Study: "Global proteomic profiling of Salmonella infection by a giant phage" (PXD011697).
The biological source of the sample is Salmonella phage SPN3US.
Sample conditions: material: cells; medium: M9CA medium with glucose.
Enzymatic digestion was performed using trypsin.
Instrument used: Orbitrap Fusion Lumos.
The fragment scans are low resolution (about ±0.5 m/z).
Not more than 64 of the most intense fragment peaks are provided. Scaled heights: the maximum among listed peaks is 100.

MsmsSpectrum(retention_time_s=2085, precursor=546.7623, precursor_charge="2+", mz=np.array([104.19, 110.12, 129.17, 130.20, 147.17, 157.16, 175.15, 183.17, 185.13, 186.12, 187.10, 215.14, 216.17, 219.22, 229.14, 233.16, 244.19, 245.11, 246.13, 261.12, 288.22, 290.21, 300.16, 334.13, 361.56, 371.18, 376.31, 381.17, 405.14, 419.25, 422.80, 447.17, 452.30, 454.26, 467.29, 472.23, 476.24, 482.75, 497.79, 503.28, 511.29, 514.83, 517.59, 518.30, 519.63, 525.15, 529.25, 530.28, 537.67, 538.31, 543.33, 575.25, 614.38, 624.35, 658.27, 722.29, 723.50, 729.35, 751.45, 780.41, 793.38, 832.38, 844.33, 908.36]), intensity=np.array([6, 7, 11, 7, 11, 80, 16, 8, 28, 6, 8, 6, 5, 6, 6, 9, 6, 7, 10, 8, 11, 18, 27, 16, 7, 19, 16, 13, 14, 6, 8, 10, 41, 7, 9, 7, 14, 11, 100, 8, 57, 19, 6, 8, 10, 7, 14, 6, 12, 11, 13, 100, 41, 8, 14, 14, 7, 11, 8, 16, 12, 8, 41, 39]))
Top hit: AIDAM(+15.99)PGVM(+15.99)R (near certain, 99%)
Theoretical neutral mass: 1091.5104 Da; Error: -0.3 ppm; Explained intensity: 39%; Cleavages seen: 6 of 9; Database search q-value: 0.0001
Peak labels: {"a2": 157.16, "y1": 175.15, "b2": 185.13, "y5^2": 288.22, "b3": 300.16, "y6^2": 361.56, "b4": 371.18, "y9^2": 511.29, "b5": 518.30, "parent-18^2": 537.67, "y5": 575.25, "y6": 722.29, "y7": 793.38, "y8": 908.36}